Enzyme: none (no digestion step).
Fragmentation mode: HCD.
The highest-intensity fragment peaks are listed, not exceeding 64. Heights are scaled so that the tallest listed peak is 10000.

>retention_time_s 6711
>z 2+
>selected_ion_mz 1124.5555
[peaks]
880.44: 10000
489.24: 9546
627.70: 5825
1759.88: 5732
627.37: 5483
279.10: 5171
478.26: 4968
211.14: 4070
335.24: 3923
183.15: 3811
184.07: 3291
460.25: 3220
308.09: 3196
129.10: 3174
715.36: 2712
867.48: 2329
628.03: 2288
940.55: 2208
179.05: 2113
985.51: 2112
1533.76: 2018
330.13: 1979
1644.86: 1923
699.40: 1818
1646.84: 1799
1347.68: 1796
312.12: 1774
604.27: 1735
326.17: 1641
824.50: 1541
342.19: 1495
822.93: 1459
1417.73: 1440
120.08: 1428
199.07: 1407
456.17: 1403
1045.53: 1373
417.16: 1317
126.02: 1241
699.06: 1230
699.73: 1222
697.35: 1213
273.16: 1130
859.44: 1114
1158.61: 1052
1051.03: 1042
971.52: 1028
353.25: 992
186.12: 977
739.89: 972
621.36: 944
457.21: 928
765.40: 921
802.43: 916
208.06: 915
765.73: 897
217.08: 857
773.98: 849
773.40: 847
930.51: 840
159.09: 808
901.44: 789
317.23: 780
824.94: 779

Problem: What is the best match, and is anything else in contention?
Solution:
* [+42.0106]-ASESGKLWGGRFVGAVDPIME (prob. 0.99)

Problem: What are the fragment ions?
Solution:
y2: 279.10
y4: 489.24
y5: 604.27
y13: 1347.68
y14: 1533.76
y15: 1646.84
b3: 330.13
b4: 417.16
b7: 715.36
b8: 901.44
b13: 1417.73
b15++: 773.40
b16: 1644.86
b16++: 822.93
b17: 1759.88
b17++: 880.44
b19++: 985.51
b20++: 1051.03
b3-H2O: 312.12
b5-H2O: 456.17
b7-H2O: 697.35
internal PI-CO: 183.15
internal GK: 186.12
internal SE-H2O: 199.07
internal PI: 211.14
internal SE: 217.08
internal SGK: 273.16
internal DPI: 326.17
internal PIM: 342.19
internal DPIM: 457.21
imm F: 120.08
imm W: 159.09

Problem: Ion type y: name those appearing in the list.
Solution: y2, y4, y5, y13, y14 and y15.

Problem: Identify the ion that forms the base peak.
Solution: At m/z 880.44 the ion is b17++, which denotes the first 17 residues (ASESGKLWGGRFVGAVD), charge 2+.

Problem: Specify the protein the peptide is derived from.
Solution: Argininosuccinate lyase (Asl, Q91YI0), residues 2 to 22.

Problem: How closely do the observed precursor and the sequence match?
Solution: m/z calculated: 1124.5570. Resulting error: -1.3 ppm.